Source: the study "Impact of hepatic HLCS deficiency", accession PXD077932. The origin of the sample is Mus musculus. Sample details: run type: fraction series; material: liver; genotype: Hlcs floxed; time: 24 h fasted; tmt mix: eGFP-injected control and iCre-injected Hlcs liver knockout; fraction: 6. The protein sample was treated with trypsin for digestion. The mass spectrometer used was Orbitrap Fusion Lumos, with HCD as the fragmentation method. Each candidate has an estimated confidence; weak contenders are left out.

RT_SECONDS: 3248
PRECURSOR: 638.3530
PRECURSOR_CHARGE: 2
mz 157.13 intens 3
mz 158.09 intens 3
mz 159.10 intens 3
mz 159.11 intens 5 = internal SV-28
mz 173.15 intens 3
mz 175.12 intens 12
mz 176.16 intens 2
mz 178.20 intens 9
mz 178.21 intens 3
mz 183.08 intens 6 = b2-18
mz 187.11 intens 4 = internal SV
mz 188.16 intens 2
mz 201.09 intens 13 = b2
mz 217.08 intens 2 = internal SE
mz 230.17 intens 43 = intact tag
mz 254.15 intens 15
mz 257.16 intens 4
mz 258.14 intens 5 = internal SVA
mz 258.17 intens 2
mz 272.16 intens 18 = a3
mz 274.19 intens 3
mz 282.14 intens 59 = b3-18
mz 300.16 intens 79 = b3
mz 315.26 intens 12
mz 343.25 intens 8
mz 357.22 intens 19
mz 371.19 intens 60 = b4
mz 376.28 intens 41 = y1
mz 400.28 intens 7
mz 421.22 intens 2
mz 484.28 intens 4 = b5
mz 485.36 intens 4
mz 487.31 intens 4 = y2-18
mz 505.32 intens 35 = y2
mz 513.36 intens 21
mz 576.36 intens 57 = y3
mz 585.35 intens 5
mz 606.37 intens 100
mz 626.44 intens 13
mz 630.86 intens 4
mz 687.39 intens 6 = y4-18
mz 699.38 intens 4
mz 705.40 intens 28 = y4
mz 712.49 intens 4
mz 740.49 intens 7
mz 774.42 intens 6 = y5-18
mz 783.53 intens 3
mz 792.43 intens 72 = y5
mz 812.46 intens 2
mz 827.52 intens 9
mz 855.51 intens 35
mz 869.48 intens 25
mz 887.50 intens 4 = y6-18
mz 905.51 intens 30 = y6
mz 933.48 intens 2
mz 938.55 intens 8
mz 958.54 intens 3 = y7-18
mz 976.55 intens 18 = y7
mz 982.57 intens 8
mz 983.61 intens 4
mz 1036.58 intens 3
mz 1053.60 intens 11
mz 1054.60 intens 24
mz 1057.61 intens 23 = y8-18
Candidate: [+42.0106]-ASVALSEAEK[+229.1629] (99%)
Modified residues: acetylation on the N-terminus and a TMT 6/10/11-plex tag on K10
Monoisotopic mass: 1274.6921 Da
Error: -0.5 ppm
Share of listed intensity explained: 61%
Stretches of unproven order: A1-S2
Looks chimeric with: [+229.1629]-IGLINDM[+15.9949]VR (2+), giving y1 175.12, y2 274.19, b2 400.28, y3 421.22, b3 513.36, b4 626.44, b5 740.49, b6 855.51, y8 933.48